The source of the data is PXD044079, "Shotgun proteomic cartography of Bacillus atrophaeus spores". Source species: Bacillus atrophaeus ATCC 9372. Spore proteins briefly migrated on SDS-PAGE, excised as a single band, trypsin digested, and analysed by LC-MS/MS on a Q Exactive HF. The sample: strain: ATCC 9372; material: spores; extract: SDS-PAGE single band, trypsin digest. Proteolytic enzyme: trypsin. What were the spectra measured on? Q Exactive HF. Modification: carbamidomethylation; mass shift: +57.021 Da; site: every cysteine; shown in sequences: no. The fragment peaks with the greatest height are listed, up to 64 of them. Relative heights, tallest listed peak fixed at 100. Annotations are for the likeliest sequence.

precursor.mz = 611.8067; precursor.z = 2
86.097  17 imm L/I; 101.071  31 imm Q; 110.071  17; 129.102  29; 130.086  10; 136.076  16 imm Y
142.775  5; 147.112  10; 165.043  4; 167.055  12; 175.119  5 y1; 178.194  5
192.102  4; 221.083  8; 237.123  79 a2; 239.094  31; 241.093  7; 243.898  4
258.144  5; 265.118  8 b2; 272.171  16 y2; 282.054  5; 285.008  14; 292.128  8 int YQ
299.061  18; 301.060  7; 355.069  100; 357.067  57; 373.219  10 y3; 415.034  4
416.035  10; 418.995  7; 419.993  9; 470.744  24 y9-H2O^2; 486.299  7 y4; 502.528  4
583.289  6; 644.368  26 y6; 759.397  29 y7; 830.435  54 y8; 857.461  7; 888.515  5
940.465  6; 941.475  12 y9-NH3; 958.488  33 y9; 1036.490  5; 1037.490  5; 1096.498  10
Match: TYQADGTLTPR - 0.99
Calculated monoisotopic mass: 1221.5990 Da; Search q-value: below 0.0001; Protein match: 5-oxoprolinase subunit A (pxpA, A0ABM5M4J7); Precursor neutral mass: 1221.599 Da; Order not shown by the fragments: T1-Y2, G6-T7